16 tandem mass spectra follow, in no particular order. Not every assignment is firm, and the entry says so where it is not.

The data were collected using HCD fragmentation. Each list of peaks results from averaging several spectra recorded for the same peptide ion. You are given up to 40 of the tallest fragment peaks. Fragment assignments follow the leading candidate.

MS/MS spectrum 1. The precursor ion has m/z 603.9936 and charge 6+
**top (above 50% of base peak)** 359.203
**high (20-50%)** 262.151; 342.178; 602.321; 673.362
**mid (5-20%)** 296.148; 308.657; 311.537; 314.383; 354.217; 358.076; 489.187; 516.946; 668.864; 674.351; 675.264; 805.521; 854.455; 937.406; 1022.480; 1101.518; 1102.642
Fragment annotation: y2 +SR = 262.151 | y3 +P = 359.203 | y6 +SGV = 602.321 | y7 +A = 673.362 | y11 = 1102.642 | b7 = 937.406 | y3-NH3 = 342.178 | int. QKP = 354.217 | int. GYMH = 489.187
Proposed peptide: VGYMHWYQQKPGKAPKLLIYDTSKLASGVPSR (0.60)

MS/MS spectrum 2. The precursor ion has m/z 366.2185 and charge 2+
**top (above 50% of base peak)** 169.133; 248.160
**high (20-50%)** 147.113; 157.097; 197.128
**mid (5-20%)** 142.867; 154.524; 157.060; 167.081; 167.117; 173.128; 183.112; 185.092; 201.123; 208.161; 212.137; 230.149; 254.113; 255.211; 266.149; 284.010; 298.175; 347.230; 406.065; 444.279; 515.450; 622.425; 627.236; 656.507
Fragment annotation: y1 +K = 147.113 | y2 +T = 248.160 | y3 +V = 347.230 | y4 +P = 444.279 | b2 +LS = 201.123 | y2-H2O = 230.149 | b2-H2O = 183.112 | a2 = 173.128 | int. PVT = 298.175
Proposed peptide: LSSPVTK (0.99)
Elemental formula: C32H58N8O11 | Calculated monoisotopic mass: 730.4225 Da

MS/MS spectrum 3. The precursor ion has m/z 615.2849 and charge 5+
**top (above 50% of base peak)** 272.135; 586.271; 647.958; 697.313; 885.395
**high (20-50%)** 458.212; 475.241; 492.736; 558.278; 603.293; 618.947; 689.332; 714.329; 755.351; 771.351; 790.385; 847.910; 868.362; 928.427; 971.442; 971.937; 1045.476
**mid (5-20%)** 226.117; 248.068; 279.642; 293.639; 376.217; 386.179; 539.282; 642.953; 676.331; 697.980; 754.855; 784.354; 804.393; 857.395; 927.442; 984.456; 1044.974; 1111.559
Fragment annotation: y3 +TQK = 376.217 | y4 +Y = 539.282 | y5 +H = 676.331 | y5³⁺ = 226.117 | y6 +N = 790.385 | y7 +H = 927.442 | y9 +AL = 1111.559 | y11²⁺ +HE = 689.332 | y12²⁺ +M = 754.855 | y13²⁺ +V = 804.393 | y14²⁺ +S = 847.910 | y15³⁺ +C(+57.02) = 618.947 | y16²⁺ +S = 971.442 | y16³⁺ = 647.958 | y17²⁺ +F = 1044.974 | b2 +S(+27.99)R = 272.135 | b3 +W = 458.212 | b4 +Q = 586.271 | b4²⁺ = 293.639 | b5 +Q = 714.329 | b6 +G = 771.351 | b6²⁺ = 386.179 | b7 +N = 885.395 | b8 +V = 984.456 | b8²⁺ = 492.736 | b5-NH3 = 697.313 | b7-NH3 = 868.362 | a4 = 558.278 | a7 = 857.395 | int. SC(+57.02) = 248.068 | y12²⁺ isotope = 755.351 | y16²⁺ isotope = 971.937 | y17²⁺ isotope = 1045.476
Proposed peptide: S(+27.99)RWQQGNVFSC(+57.02)SVMHEALHNHYTQK (0.70); else (+27.99)-SRWQQGNVFSC(+57.02)SVMHEALHNHYTQK (0.25)
The peaks do not settle the modification site.

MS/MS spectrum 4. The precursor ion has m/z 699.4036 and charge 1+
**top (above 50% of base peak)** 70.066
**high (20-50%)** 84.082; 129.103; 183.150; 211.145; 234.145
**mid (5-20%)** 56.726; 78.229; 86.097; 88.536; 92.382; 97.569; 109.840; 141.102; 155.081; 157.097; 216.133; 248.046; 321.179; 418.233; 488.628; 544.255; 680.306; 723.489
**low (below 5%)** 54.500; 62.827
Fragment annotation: y2 +SK = 234.145 | y3 +S = 321.179 | y4 +P = 418.233 | b2 +PL = 211.145 | y1-H2O = 129.103 | y2-H2O = 216.133 | a2 = 183.150 | Imm-P = 70.066 | Imm-K-NH3 = 84.082 | Imm-L/I = 86.097
Proposed peptide: PLAPSSK (0.99)
Elemental formula: C31H54N8O10 | Calculated monoisotopic mass: 698.3963 Da

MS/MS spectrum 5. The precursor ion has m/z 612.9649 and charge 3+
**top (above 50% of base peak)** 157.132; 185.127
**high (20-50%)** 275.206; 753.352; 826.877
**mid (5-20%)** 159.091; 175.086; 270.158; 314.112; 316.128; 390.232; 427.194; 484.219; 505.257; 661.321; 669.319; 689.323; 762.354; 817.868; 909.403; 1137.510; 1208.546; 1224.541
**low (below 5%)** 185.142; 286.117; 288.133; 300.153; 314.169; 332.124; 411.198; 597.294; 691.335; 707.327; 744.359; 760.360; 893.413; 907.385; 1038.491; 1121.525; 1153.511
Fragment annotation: y2 +KK = 275.206 | y3 +D = 390.232 | y4 +D = 505.257 | y5 +W(+15.99) = 707.327 | y6 +W(+15.99) = 909.403 | y8 +DI = 1137.510 | y9 +A = 1208.546 | y10²⁺ +L = 661.321 | y11²⁺ +W(+15.99) = 762.354 | y12²⁺ +E = 826.877 | b2 +AL = 185.127 | b3 +E = 314.169 | y5-H2O = 689.323 | y11-H2O²⁺ = 753.352 | y12-H2O²⁺ = 817.868 | a2 = 157.132 | int. LAD = 300.153 | int. EW(+15.99)-H2O = 314.112 | int. EW(+15.99) = 332.124 | Imm-W = 159.091
Proposed peptide: ALEW(+15.99)LADIW(+15.99)W(+15.99)DDKK (0.99)
Elemental formula: C86H121N19O26 | Calculated monoisotopic mass: 1835.8730 Da

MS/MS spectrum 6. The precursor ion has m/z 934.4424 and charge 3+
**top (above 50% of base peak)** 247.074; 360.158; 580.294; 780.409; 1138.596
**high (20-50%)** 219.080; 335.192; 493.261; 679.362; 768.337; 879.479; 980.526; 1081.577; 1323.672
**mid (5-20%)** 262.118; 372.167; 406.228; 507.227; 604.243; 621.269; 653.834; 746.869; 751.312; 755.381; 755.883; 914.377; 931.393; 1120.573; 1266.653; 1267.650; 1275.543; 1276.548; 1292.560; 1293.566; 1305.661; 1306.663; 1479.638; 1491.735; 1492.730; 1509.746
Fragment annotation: y3 +STK = 335.192 | y4 +A = 406.228 | y5 +S = 493.261 | y6 +S = 580.294 | y7 +V = 679.362 | y8 +T = 780.409 | y9 +V = 879.479 | y10 +T = 980.526 | y11 +T = 1081.577 | y12 +G = 1138.596 | y13 +Q = 1266.653 | y14 +G = 1323.672 | y15 +W = 1509.746 | y15²⁺ = 755.381 | b2 +DM = 247.074 | b3 +I = 360.158 | b4 +F = 507.227 | b5 +N = 621.269 | b6 +F = 768.337 | b7 +Y = 931.393 | b10 +FDV = 1292.560 | y12-H2O = 1120.573 | y14-H2O = 1305.661 | y15-H2O = 1491.735 | y15-NH3 = 1492.730 | y15-NH3²⁺ = 746.869 | b5-NH3 = 604.243 | b6-NH3 = 751.312 | b7-NH3 = 914.377 | b10-NH3 = 1275.543 | a2 = 219.080 | int. FN = 262.118 | int. WGQ = 372.167 | y15²⁺ isotope = 755.883 | y13 isotope = 1267.650 | b10-NH3 isotope = 1276.548 | b10 isotope = 1293.566 | y14-H2O isotope = 1306.663
Proposed peptide: DMIFNFYFDVWGQGTTVTVSSASTK (0.99)
Elemental formula: C128H185N29O40S | Calculated monoisotopic mass: 2800.3054 Da

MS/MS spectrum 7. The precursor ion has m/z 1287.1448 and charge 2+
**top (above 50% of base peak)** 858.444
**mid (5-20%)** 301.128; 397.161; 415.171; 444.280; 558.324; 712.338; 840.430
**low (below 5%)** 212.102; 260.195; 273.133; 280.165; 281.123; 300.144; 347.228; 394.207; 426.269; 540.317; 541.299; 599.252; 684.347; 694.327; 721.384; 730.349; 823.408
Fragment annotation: y2 +LK = 260.195 | y3 +S = 347.228 | y4 +P = 444.280 | y5 +N = 558.324 | y6 +Y = 721.384 | y7 +H = 858.444 | y4-H2O = 426.269 | y5-H2O = 540.317 | y5-NH3 = 541.299 | y7-H2O = 840.430 | int. NP = 212.102 | int. HY-CO = 273.133 | int. HY = 301.128 | int. HYN = 415.171
Proposed peptide: LEWLADIW(+15.99)WDDKKHYNPSLK (0.30); else LEWLADIWW(+15.99)DDKKHYNPSLK (0.30); else LEW(+15.99)LADIWWDDKKHYNPSLK (0.20); else LEWLADIWWDDKKH(+15.99)YNPSLK (0.05)
The peaks do not settle the modification site.

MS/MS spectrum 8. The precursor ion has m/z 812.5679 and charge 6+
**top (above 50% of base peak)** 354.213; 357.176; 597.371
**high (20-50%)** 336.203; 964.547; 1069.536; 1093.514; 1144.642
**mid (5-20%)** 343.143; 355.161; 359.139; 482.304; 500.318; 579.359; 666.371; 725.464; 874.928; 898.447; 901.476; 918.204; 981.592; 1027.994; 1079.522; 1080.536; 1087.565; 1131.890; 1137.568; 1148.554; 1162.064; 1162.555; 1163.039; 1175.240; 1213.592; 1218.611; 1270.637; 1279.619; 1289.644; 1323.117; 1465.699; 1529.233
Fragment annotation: y5 = 500.318 | y6 +P = 597.371 | y7 +K = 725.464 | y9 +QQ = 981.592 | y10 +Y = 1144.642 | b3 +DIQ = 357.176 | y9-NH3 = 964.547 | y18-NH3²⁺ = 1080.536 | int. QKP = 354.213
Proposed peptide: DIQMTQSPSTLSASVGDRVTITC(+57.02)SASSRVGYM(+15.99)HWYQQKPGKAPK (0.30); else DIQM(+15.99)TQSPSTLSASVGDRVTITC(+57.02)SASSRVGYMHWYQQKPGKAPK (0.10); else DIQMTQSPSTLSASVGDRVTITC(+57.02)SASSRVGYMHW(+15.99)YQQKPGKAPK (0.10); else DIQMTQSPSTLSASVGDRVTITC(+57.02)SASSRVGYMH(+15.99)WYQQKPGKAPK (0.05)
The peaks do not settle the modification site.

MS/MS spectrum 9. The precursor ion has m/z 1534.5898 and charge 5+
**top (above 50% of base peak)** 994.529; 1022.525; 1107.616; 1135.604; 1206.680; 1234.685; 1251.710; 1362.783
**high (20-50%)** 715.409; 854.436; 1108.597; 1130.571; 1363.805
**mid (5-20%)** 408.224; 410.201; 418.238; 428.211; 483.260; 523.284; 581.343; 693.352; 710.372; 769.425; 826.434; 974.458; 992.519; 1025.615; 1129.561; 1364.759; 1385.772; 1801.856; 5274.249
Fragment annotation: y3 +KDR = 418.238 | y6 +PSL = 715.409 | y8 +YN = 992.519 | y9 +H = 1129.561 | y11 +KK = 1385.772 | y14 +WDD = 1801.856 | b5 = 581.343 | b6 +E = 710.372 | b8 +SG = 854.436 | b10 +PA = 1022.525 | b11 +L = 1135.604 | b12 +V = 1234.685 | b13 +K = 1362.783 | b4-NH3 = 408.224 | b6-NH3 = 693.352 | a8 = 826.434 | a10 = 994.529 | a11 = 1107.616 | a12 = 1206.680 | int. PTQT = 428.211 | b13 isotope = 1363.805
Proposed peptide: Q(-17.03)VTLRESGPALVKPTQTLTLTC(+57.02)TFSGFSLSTAGMSVGWIRQPPGKALEWLADIWWDDKKHYNPSLKDR (0.60)

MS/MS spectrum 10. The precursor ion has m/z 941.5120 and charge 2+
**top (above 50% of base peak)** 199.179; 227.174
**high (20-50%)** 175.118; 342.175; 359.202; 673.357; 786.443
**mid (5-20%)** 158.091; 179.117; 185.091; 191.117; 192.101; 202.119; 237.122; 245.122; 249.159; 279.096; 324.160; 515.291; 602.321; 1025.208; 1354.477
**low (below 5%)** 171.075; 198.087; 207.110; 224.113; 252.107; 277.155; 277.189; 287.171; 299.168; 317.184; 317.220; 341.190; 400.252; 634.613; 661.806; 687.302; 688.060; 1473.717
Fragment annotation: y1 +R = 175.118 | y3 +PS = 359.202 | y5 +GV = 515.291 | y6 +S = 602.321 | y7 +A = 673.357 | y8 +L = 786.443 | b2 +LL = 227.174 | y1-NH3 = 158.091 | y2-NH3 = 245.122 | y3-H2O = 341.190 | y3-NH3 = 342.175 | a2 = 199.179 | int. PS = 185.091 | int. IY-CO = 249.159 | int. IY = 277.155 | int. YD = 279.096
Proposed peptide: LLIYDTSK(+162.05)LASGVPSR (0.90)
Elemental formula: C83H140N20O29 | Calculated monoisotopic mass: 1881.0095 Da

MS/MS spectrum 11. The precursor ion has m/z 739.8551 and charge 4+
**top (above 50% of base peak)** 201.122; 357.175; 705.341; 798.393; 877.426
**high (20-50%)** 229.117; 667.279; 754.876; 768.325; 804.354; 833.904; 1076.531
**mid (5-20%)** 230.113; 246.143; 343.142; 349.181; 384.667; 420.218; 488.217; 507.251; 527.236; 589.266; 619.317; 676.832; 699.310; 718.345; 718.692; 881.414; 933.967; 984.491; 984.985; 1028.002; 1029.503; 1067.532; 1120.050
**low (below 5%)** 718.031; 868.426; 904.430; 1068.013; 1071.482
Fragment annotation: y3 +SSR = 349.181 | y4 +A = 420.218 | y5 +S = 507.251 | y6 +C(+57.02) = 667.279 | y7 +T = 768.325 | y7²⁺ = 384.667 | y8 +I = 881.414 | y11²⁺ +RVT = 619.317 | y12²⁺ +D = 676.832 | y13²⁺ +G = 705.341 | y14²⁺ +V = 754.876 | y15²⁺ +S = 798.393 | y16²⁺ +A = 833.904 | y17²⁺ +S = 877.426 | y18²⁺ +L = 933.967 | y19²⁺ +T = 984.491 | y20²⁺ +S = 1028.002 | y21²⁺ +P = 1076.531 | y21³⁺ = 718.031 | y22²⁺ +S = 1120.050 | b2 +DI = 229.117 | b3 +Q = 357.175 | b4 +M = 488.217 | b5 +T = 589.266 | y17-H2O²⁺ = 868.426 | y21-H2O²⁺ = 1067.532 | y21-NH3²⁺ = 1068.013 | a2 = 201.122 | y19²⁺ isotope = 984.985
Proposed peptide: DIQMTQ(+0.98)SPSTLSASVGDRVTITC(+57.02)SASSR (0.99)
Elemental formula: C118H202N36O48S2 | Calculated monoisotopic mass: 2955.3914 Da

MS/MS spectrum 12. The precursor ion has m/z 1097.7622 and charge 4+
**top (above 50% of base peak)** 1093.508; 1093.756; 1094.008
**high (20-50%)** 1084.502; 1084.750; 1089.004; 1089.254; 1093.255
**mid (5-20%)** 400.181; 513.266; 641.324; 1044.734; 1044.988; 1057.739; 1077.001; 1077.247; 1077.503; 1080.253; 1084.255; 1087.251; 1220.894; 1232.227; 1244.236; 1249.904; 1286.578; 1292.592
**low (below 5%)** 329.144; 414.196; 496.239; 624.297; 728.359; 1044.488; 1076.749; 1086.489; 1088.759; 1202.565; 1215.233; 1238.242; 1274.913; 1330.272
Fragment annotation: y32³⁺ = 1220.894 | y33³⁺ +S = 1249.904 | y34³⁺ +Q = 1292.592 | b3 +VDN = 329.144 | b4 +A = 400.181 | b5 +L = 513.266 | b6 +Q = 641.324 | b7 +S = 728.359 | b5-NH3 = 496.239 | b6-NH3 = 624.297 | precursor-H2O⁴⁺ = 1093.255 | precursor-NH3⁴⁺ = 1093.508 | int. DNAL = 414.196 | precursor-NH3⁴⁺ isotope = 1093.756 | precursor-NH3⁴⁺ 2nd isotope = 1094.008
Proposed peptide: VDNALQSGNSQESVTEQDSK(+162.05)DSTYSLSSTLTLSKADYEK (0.25); else VDNALQSGNSQESVTEQDSKDSTYSLSSTLTLSK(+162.05)ADYEK (0.25); else VDNALQSGNSQESVTEQDSKDSTYSLSSTLTLSKADYEK(+162.05) (0.10)
The peaks do not settle the modification site.

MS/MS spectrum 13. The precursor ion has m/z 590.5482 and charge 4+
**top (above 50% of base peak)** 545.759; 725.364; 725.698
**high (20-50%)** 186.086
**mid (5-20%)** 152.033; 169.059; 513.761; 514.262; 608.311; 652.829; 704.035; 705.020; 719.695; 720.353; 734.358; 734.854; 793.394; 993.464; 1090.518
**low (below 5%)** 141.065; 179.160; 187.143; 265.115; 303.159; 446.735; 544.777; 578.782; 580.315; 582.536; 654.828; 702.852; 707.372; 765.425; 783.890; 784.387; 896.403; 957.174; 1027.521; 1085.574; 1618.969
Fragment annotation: y7 = 896.403 | y8 +P = 993.464 | y9 +P = 1090.518 | y9²⁺ = 545.759 | y11²⁺ +TL = 652.829 | y12²⁺ +Y = 734.358 | y13²⁺ +V = 783.890 | y18³⁺ = 725.364 | b2 +GQ = 186.086 | b7 = 793.394 | b8²⁺ +V = 446.735 | b10²⁺ +YT = 578.782 | b2-NH3 = 169.059 | int. YT = 265.115 | int. PREPQ = 608.311 | int. PREPQV = 707.372 | y18³⁺ isotope = 725.698 | y12²⁺ isotope = 734.854 | y13²⁺ isotope = 784.387
Proposed peptide: GQPREPQVYTLPPSREEMTK(+15.99) (0.90)
Elemental formula: C101H163N29O34S | Calculated monoisotopic mass: 2358.1638 Da

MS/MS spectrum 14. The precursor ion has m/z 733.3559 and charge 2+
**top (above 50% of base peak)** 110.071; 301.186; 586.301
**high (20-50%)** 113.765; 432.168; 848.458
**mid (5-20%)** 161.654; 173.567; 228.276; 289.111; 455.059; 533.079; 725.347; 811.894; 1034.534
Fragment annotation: y3 +PGK = 301.186 | y7 = 848.458 | y8 +W = 1034.534 | y9²⁺ +H = 586.301 | b3 +YMH = 432.168 | Imm-H = 110.071
Proposed peptide: YMHWYQQKPGK (0.90)
Elemental formula: C69H96N18O16S | Calculated monoisotopic mass: 1464.6972 Da

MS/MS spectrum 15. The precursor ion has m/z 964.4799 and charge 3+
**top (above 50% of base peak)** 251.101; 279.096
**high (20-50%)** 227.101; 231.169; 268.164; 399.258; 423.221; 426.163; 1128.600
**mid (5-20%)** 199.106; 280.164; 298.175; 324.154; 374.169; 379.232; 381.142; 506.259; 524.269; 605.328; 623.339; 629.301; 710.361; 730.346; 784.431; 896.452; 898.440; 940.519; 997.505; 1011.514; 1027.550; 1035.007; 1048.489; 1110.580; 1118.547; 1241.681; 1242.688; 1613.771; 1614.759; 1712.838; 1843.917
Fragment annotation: y2 +VL = 231.169 | y4 +PA = 399.258 | y7 +HTF = 784.431 | y9 +GV = 940.519 | y10 +S = 1027.550 | y11 +T = 1128.600 | y12 +L = 1241.681 | y18 = 1843.917 | b2 +DY = 279.096 | b3 +F = 426.163 | b9 = 1048.489 | y11-H2O = 1110.580 | a2 = 251.101 | int. PE-CO = 199.106 | int. PE = 227.101 | int. PAV = 268.164 | int. PVT-H2O = 280.164 | int. PVT = 298.175 | int. PEP = 324.154 | int. FPE = 374.169 | int. PEPV = 423.221 | int. PEPVT = 524.269 | int. PEPVTV = 623.339 | y12 isotope = 1242.688
Proposed peptide: DYFPEPVTVSWNSGALTSGVHTFPAVL (0.90)
Elemental formula: C135H195N31O40 | Calculated monoisotopic mass: 2890.4178 Da

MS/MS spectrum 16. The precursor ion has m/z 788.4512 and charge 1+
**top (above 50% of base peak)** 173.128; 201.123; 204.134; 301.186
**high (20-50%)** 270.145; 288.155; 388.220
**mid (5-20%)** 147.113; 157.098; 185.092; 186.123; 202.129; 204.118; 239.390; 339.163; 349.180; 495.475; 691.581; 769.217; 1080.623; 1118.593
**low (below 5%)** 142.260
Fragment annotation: y1 +K = 147.113 | y2 +G = 204.134 | y3 +P = 301.186 | y4 +S = 388.220 | b2 +SL = 201.123 | b3 +S = 288.155 | y2-H2O = 186.123 | a2 = 173.128 | int. SP-CO = 157.098 | int. SP = 185.092 | b2 isotope = 202.129
Proposed peptide: SLSLSPGK (0.99)
Elemental formula: C34H61N9O12 | Calculated monoisotopic mass: 787.4440 Da